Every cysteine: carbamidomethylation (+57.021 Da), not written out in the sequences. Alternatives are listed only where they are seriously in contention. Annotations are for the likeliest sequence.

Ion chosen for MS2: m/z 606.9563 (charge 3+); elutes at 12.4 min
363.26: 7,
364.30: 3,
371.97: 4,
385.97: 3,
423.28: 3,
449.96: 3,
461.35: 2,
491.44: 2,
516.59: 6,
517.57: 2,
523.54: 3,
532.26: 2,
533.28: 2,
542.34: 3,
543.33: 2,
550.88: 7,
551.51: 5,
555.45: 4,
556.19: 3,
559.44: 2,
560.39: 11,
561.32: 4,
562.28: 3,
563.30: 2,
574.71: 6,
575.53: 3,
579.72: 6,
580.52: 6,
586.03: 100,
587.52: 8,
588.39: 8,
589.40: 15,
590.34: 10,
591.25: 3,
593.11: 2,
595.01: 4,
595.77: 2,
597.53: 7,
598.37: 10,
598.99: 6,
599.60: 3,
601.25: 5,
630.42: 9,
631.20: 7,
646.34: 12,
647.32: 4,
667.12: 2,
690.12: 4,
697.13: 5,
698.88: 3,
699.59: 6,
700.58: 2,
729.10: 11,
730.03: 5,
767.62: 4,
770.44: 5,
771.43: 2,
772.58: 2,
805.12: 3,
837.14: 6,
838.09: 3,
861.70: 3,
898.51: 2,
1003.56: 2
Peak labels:
y3	363.26
y6	646.34
y11^2+	630.42
b4	423.28
b5	560.39
b7	770.44
b8	898.51
b13^2+	729.10
y3 13C	364.30
b5 13C	561.32
y6 13C	647.32
b7 13C	771.43
Call: PGMHHPIQM[Oxidation]KPADSEK
Chance of being right: 99%
Modified residues: oxidation on M9
Molecular formula: C77H123N23O24S2
Monoisotopic mass: 1817.8553 Da
Mass error: -4.5 ppm
Matched intensity: 19%
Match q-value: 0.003
Neutral mass: 1817.847 Da

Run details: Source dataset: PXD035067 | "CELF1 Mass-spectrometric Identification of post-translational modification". The material is from Homo sapiens. The study asks how phosphorylation controls the stability of the RNA-binding protein CELF1 during epithelial-to-mesenchymal transition of breast epithelial cells. GFP-tagged CELF1 was expressed in MCF-10A cells treated with TGF-beta and the proteasome inhibitor MG-132, pulled down with GFP-trap, gel-purified and digested separately with trypsin or chymotrypsin to map post-translational modification sites. Sample conditions: strain: MCF-10A; material: cells, GFP-CELF1 immunoprecipitate gel band; genotype: overexpression of GFP-tagged wild-type CELF1; extract: trypsin digest. The protein sample was treated with trypsin for digestion. The spectra come from Orbitrap Fusion Lumos, and fragmentation was by CID. Fragments were measured at unit resolution, so match them within 0.5 m/z.